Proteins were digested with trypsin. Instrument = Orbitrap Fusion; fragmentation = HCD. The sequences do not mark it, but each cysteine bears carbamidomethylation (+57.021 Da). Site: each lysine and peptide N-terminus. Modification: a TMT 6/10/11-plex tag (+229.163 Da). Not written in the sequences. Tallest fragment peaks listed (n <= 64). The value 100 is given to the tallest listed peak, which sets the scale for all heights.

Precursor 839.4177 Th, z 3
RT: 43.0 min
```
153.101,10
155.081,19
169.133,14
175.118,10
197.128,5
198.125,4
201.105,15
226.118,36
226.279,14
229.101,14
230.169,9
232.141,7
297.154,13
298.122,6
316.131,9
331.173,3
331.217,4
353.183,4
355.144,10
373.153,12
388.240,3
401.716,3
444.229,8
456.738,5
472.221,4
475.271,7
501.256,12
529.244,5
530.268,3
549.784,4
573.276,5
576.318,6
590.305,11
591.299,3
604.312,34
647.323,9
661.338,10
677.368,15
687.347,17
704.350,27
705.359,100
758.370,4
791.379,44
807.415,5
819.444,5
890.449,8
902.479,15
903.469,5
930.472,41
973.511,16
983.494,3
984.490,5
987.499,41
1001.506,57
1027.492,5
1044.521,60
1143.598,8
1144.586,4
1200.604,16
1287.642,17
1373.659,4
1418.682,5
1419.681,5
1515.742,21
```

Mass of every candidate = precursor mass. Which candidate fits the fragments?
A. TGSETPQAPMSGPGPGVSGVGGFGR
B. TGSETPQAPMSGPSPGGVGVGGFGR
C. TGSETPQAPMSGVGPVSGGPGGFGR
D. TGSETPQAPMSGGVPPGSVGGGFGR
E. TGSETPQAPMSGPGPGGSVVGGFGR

C
Count of matched b and y ions: 16 for A, 16 for B, 23 for C, 18 for D and 16 for E.

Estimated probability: 99%
Fragment assignments:
155.08,internal GP
169.13,internal PV-CO
175.12,y1
197.13,internal PV
198.13,internal PQ-CO
201.11,internal PM-CO
226.12,internal PQ
229.10,internal PM
230.17,cleaved tag
232.14,y2
297.15,internal PQA
298.12,internal PMS-H2O
316.13,internal PMS
331.22,b1
373.15,internal PMSG
388.24,b2
472.22,internal PMSGV
475.27,b3
529.24,internal PMSGVG
573.28,y6-NH3
576.32,a4
590.31,y6
604.31,b4
647.32,y7
677.37,a5
687.35,b5-H2O
704.35,y8
705.36,b5
758.37,y17++
791.38,y9
890.45,y10
902.48,a7
930.47,b7
973.51,a8
983.49,b8-H2O
984.49,b8-NH3
987.50,y11
1001.51,b8
1027.49,y12-NH3
1044.52,y12
1143.60,y13
1200.60,y14
1287.64,y15
1373.66,b12
1418.68,y16
1419.68,y16 iso1
1515.74,y17